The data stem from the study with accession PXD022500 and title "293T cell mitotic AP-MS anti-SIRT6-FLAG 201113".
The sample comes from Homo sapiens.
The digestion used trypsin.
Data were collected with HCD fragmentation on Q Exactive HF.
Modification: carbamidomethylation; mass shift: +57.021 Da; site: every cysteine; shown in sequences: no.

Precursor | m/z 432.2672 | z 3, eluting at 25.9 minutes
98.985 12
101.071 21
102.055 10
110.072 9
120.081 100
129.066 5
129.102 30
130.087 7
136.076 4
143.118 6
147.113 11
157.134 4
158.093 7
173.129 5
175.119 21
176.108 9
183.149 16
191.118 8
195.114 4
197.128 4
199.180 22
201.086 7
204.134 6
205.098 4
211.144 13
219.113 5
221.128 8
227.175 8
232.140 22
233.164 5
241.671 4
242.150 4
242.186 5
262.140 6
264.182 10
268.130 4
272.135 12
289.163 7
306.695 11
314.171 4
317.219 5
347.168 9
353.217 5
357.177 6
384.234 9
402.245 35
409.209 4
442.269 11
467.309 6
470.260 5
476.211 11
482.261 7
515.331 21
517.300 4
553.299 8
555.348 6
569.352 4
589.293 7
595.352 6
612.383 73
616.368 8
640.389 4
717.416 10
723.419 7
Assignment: LKEALQPLINR
Reliability: 99%
Modified residues: none
Molecular formula: C58H103N17O16
Calculated monoisotopic mass: 1293.7769 Da
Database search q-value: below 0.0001
Protein: Dedicator of cytokinesis protein 7 (DOCK7, Q96N67)
Species: Homo sapiens
Measured neutral mass: 1293.780 Da
Assignments: [(101.07, "imm(Q)"), (102.06, "imm(E)"), (158.09, "y1-NH3"), (175.12, "y1"), (242.19, "b2"), (272.14, "y2-NH3"), (289.16, "y2"), (306.70, "y5^2"), (314.17, "internal EAL"), (353.22, "b3-H2O"), (384.23, "y3-H2O"), (402.25, "y3"), (442.27, "b4"), (515.33, "y4"), (555.35, "b5"), (595.35, "y5-NH3"), (612.38, "y5"), (723.42, "y6-NH3")]